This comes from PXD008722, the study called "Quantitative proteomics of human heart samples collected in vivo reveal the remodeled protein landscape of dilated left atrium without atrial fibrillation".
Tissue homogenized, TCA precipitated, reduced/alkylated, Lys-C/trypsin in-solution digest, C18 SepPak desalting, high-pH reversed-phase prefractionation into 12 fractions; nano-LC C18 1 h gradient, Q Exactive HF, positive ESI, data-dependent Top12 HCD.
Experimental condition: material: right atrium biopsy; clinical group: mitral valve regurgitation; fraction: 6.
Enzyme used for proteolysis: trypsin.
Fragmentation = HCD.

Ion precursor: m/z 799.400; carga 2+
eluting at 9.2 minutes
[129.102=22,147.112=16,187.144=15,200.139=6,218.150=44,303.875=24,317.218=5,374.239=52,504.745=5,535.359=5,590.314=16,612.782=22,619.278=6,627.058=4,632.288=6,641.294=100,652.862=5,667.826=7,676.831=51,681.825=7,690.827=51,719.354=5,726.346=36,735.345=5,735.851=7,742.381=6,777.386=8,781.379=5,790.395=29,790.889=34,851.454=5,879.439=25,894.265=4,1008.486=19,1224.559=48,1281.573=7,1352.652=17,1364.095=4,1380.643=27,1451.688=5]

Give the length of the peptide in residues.
Peptide length = 14 residues.

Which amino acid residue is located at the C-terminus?
K, that is, lysine.

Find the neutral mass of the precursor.
1596.785 Da, which is the difference m/z − 1.00728 multiplied by 2.

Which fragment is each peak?
147.112 -> y1+; 218.150 -> y2+; 317.218 -> y3+; 374.239 -> y4+; 590.314 -> y6+; 719.354 -> y7+; 742.381 -> b6+; 879.439 -> b7+; 1008.486 -> b8+; 504.745 -> b8++; 1224.559 -> b10+; 612.782 -> b10++; 1281.573 -> b11+; 641.294 -> b11++; 1380.643 -> b12+; 690.827 -> b12++; 1451.688 -> b13+; 726.346 -> b13++; 129.102 -> y1-H2O+; 200.139 -> y2-H2O+; 632.288 -> b11-H2O++; 681.825 -> b12-H2O++; 187.144 -> a2+; 1352.652 -> a12+; 790.395 -> precursor-H2O++; 790.889 -> precursor-NH3++

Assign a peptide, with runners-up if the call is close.
TLQNREHETN[+0.9840]GVAK
Assignment confidence: 99%

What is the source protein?
Signal transducer and activator of transcription 1-alpha/beta (STAT1, P42224), residues 176 to 189.

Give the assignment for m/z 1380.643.
m/z 1380.643 is labelled b12+, which refers to the first 12 residues (TLQNREHETNGV), charge 1+.